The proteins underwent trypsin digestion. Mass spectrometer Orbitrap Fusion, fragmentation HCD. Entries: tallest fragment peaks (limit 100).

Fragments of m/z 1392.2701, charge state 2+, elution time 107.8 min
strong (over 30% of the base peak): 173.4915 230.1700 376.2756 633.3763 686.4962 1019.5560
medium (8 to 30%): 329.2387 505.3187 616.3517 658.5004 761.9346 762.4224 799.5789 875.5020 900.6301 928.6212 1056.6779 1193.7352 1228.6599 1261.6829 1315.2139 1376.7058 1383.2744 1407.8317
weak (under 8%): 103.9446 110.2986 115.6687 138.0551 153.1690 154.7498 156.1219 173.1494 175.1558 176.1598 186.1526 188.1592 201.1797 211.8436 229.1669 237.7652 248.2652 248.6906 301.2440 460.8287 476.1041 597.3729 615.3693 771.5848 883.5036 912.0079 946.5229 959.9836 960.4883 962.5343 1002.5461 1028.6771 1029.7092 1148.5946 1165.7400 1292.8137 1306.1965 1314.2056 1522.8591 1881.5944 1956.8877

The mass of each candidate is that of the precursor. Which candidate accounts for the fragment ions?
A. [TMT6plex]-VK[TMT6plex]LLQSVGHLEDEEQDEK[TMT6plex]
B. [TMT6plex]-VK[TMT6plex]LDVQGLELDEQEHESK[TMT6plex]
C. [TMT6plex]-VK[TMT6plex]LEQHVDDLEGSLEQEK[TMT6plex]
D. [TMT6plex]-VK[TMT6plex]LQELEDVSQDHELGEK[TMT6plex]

[TMT6plex]-VK[TMT6plex]LEQHVDDLEGSLEQEK[TMT6plex], choice C. Matched b and y ion counts: 5 for A, 4 for B, 20 for C and 6 for D.

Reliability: 0.99
Fragment ions:
230.1700  cleaved tag
376.2756  y1
686.4962  b2
633.3763  y3
1019.5560  y7
762.4224  y4
928.6212  b4
1056.6779  b5
505.3187  y2
799.5789  b3
1261.6829  y9
329.2387  b1
1193.7352  b6
875.5020  y5
658.5004  a2
1407.8317  b8
1376.7058  y10
900.6301  a4
616.3517  y3-NH3
761.9346  b9^2
1383.2744  precursor-H2O^2
1148.5946  y8
301.2440  a1
1522.8591  b9
962.5343  y6
771.5848  a3
1165.7400  a6
1292.8137  b7
615.3693  y3-H2O